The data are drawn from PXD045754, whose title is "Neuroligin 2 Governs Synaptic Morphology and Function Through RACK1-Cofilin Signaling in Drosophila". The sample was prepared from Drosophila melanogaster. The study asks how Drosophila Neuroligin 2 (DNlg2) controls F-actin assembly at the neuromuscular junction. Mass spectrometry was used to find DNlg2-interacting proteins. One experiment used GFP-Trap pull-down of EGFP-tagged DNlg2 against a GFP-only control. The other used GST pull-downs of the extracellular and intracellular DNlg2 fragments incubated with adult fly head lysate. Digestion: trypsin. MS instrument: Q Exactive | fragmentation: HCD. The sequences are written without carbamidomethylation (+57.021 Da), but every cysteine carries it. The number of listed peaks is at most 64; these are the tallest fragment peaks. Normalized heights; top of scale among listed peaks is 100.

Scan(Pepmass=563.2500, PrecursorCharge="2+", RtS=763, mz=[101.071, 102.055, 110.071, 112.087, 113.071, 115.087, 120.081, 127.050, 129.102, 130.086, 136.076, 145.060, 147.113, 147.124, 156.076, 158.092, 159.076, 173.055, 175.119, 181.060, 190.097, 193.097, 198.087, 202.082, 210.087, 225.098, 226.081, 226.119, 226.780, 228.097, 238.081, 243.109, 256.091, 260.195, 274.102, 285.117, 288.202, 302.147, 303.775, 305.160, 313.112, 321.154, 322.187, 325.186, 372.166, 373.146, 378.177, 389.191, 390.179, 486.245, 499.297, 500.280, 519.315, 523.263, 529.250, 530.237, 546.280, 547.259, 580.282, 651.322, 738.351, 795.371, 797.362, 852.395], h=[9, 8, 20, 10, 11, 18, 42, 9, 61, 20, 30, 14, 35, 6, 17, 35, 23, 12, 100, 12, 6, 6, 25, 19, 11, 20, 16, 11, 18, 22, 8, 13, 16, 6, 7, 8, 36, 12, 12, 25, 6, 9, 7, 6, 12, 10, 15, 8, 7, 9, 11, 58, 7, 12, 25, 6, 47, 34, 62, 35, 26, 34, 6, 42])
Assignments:
mz,ion
175.119,y1
523.263,y5
580.282,y6
651.322,y7
738.351,y8
795.371,y9
852.395,y10
173.055,b2
274.102,b3
158.092,y1-NH3
321.154,y2-NH3
378.177,y3-NH3
256.091,b3-H2O
313.112,b4-H2O
145.060,a2
202.082,int GGS
243.109,int GGAG
112.087,imm(R-NH3)
136.076,imm(Y)
Assignment: DGTGGSAGGAGYR
Estimated probability: 99%
Modifications: none
Theoretical neutral mass: 1124.4847 Da
Matched intensity: 39%
Bonds covered: 8 of 12
Precursor neutral mass: 1124.485 Da
Order taken from the database: D1-G2, G9-Y12